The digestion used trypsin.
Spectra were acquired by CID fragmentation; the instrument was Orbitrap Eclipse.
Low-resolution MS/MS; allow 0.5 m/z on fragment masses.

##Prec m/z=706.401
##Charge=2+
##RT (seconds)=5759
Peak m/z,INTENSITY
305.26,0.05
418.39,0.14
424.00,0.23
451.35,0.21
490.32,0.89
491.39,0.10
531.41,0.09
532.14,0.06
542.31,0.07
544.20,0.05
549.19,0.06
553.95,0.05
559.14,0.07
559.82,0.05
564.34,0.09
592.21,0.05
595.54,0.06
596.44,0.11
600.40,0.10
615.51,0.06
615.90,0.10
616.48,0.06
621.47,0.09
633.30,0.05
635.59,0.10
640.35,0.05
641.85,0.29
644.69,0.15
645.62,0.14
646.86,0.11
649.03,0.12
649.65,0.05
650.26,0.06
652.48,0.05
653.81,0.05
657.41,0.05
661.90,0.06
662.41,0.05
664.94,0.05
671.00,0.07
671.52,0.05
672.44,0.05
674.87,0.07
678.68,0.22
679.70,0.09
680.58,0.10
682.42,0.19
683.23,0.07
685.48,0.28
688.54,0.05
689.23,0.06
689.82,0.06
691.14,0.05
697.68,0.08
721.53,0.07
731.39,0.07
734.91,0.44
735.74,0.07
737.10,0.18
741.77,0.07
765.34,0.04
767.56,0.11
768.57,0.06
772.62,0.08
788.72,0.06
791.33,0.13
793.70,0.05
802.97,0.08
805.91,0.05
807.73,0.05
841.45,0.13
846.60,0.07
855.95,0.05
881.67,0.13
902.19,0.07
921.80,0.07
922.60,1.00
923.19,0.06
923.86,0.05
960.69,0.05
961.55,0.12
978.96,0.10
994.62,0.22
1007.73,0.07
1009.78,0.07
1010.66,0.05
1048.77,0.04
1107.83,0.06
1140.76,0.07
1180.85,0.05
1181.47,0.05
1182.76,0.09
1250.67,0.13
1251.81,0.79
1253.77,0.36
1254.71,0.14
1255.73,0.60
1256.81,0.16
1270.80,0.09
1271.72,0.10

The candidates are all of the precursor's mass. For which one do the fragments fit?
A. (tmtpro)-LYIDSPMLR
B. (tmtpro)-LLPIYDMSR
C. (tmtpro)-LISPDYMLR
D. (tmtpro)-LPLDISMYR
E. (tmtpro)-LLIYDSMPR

Which one? E, (tmtpro)-LLIYDSMPR.

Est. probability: 0.99
Identified fragments: 490.32 [y4], 994.62 [y8], 418.39 [b1], 531.41 [b2], 644.69 [b3], 807.73 [b4], 922.60 [b5], 1009.78 [b6], 1140.76 [b7], 616.48 [a3], 697.68 [precursor-H2O++], 491.39 [y4 isotope], 1010.66 [b6 isotope]